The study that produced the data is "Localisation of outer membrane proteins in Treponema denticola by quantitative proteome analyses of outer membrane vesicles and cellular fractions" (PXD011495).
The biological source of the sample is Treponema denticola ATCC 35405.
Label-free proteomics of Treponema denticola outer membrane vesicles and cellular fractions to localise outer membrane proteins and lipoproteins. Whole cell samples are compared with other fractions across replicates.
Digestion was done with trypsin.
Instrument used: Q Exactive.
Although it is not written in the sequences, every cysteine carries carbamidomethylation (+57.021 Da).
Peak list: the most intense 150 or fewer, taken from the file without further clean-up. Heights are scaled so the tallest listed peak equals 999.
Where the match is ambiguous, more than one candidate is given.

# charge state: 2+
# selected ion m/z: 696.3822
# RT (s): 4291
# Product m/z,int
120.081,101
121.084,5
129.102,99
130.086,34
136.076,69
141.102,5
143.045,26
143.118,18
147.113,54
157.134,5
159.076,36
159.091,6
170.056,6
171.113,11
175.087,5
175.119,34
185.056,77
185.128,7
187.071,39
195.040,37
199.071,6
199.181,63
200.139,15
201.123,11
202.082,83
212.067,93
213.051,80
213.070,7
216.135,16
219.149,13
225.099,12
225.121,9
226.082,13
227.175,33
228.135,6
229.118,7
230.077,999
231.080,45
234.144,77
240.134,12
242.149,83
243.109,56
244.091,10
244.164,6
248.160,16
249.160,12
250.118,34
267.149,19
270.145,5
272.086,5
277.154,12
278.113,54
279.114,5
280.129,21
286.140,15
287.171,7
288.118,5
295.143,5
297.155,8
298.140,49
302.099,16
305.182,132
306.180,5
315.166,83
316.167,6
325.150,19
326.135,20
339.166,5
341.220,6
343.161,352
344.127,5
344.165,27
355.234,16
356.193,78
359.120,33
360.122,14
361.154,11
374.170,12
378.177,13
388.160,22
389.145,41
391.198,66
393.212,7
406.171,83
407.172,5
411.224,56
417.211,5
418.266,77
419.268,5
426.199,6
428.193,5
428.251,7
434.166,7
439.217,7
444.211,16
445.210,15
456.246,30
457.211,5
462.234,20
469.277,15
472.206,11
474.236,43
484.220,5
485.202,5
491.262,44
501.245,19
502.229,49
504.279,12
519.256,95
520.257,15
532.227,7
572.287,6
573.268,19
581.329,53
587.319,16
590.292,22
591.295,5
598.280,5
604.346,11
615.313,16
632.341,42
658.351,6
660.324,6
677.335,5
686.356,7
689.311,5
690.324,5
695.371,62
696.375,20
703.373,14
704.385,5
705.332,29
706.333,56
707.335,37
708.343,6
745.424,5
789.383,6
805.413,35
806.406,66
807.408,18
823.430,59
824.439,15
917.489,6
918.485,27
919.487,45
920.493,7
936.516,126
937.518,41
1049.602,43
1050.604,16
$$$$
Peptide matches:
#1 DNLIIQNYIASK, 99%
Formula: C62H102N16O20
Backbone bonds with an ion: 9 of 11
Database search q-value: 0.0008
Protein: peptidylprolyl isomerase (TDE_1658, Q73M52)
Protein positions: 146-157
Assignments:
y1+: 147.113
y2+: 234.144
y3+: 305.182
y4+: 418.266
y5+: 581.329
y7+: 823.430
y8+: 936.516
y9+: 1049.602
b2+: 230.077
b3+: 343.161
b4+: 456.246
y1-H2O+: 129.102
y1-NH3+: 130.086
y2-H2O+: 216.135
y3-H2O+: 287.171
y7-H2O+: 805.413
y7-NH3+: 806.406
y8-NH3+: 919.487
b2-H2O+: 212.067
b2-NH3+: 213.051
b3-H2O+: 325.150
b3-NH3+: 326.135
b4-NH3+: 439.217
a2+: 202.082
a3+: 315.166
a4+: 428.251
p++: 696.375
internal IA-CO: 157.134
internal AS: 159.076
internal IA: 185.128
internal LI-CO: 199.181
internal NL-CO: 200.139
internal LI: 227.175
internal NL: 228.135
internal IQ: 242.149
internal QN: 243.109
internal YI-CO: 249.160
internal NY-CO: 250.118
internal YI: 277.154
internal NY: 278.113
internal NLI: 341.220
internal IIQ: 355.234
internal IQN: 356.193
internal NYI: 391.198
internal QNY: 406.171
internal NYIA: 462.234
internal IIQN: 469.277
internal IQNY: 519.256
immonium Y: 136.076
b2-H2O+ 13C: 213.070
b2+ 13C: 231.080
internal NY 13C: 279.114
a3+ 13C: 316.167
b3+ 13C: 344.165
internal QNY 13C: 407.172
y4+ 13C: 419.268
internal IQNY 13C: 520.257
y7-NH3+ 13C: 807.408
y7+ 13C: 824.439
y8-NH3+ 13C: 920.493
y8+ 13C: 937.518
y9+ 13C: 1050.604
Further peaks fit a co-eluting peptide: DADGIIVPGGFGDR, 2+, precursor 694.84. Ions: y1+ 175.119, b2+ 187.071, b3+ 302.099, b4+ 359.120, b5+ 472.206, y7+ 705.332, y9+ 917.489